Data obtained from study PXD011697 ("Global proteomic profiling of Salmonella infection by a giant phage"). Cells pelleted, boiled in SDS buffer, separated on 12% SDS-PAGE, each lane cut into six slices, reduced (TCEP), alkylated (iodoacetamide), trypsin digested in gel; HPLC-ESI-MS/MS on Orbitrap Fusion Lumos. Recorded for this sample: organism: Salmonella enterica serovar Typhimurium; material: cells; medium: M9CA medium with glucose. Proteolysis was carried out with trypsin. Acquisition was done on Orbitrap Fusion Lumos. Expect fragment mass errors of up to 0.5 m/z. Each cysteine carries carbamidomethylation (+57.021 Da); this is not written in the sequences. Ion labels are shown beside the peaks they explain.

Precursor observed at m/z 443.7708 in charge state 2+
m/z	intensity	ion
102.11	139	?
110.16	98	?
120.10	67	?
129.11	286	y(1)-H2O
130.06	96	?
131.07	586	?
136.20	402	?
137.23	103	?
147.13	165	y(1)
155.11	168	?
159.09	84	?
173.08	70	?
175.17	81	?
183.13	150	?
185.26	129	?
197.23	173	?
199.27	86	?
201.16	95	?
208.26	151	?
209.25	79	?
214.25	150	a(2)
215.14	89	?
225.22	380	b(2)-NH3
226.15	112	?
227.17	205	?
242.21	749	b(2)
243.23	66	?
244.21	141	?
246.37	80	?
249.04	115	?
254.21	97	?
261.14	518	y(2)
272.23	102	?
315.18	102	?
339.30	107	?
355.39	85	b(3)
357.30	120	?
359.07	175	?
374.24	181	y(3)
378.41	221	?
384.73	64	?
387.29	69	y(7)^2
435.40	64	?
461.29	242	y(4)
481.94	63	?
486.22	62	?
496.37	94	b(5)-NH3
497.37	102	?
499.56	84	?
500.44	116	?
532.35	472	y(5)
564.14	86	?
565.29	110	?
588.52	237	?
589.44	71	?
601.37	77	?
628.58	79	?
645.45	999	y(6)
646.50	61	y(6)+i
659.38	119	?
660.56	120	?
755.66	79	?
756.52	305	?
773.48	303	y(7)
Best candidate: LQLASLNK [toss-up] / LQIASLNK [toss-up]
Mass alone cannot separate the I and L versions.